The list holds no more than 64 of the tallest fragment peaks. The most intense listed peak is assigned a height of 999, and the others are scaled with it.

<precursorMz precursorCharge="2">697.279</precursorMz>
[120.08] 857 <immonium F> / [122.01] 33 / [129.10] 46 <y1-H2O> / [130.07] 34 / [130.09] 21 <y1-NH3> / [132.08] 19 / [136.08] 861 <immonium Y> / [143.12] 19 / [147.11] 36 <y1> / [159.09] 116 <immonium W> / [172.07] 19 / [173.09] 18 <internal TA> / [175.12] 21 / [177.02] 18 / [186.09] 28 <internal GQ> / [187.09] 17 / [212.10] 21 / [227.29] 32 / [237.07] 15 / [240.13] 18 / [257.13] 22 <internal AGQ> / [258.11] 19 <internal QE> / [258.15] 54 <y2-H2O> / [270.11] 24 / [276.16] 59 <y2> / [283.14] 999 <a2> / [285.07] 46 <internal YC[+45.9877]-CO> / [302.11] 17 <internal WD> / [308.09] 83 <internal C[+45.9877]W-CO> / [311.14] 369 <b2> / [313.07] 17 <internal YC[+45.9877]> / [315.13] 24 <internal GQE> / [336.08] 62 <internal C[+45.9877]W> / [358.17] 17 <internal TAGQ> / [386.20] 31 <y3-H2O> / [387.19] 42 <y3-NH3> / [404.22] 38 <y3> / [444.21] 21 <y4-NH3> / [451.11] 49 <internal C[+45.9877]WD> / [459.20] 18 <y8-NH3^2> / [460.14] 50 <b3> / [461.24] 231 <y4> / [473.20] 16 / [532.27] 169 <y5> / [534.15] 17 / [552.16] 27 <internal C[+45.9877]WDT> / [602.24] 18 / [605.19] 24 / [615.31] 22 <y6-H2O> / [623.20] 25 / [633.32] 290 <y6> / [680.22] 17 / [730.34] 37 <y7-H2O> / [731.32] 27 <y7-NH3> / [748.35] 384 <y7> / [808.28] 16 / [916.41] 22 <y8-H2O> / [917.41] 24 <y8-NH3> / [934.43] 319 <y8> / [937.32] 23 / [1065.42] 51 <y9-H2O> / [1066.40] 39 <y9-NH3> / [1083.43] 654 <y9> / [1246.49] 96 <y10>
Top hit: FYC[+45.9877]WDTAGQEK
ID confidence: 0.99
PTMs: methylthio (MMTS) blocking on C3 | Cleavages seen: 10 of 10 | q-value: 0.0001 | Order taken from the database: none

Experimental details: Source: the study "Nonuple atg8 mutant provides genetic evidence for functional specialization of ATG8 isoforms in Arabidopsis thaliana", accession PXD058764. Material from Arabidopsis thaliana was analysed. Experimental condition: strain: Col-0; material: seedlings, 7-day-old; extract: streptavidin pull-down of biotinylated proteins, on-bead trypsin digest. Proteins were subjected to digestion with trypsin. Data were collected with HCD fragmentation on Orbitrap Exploris 480.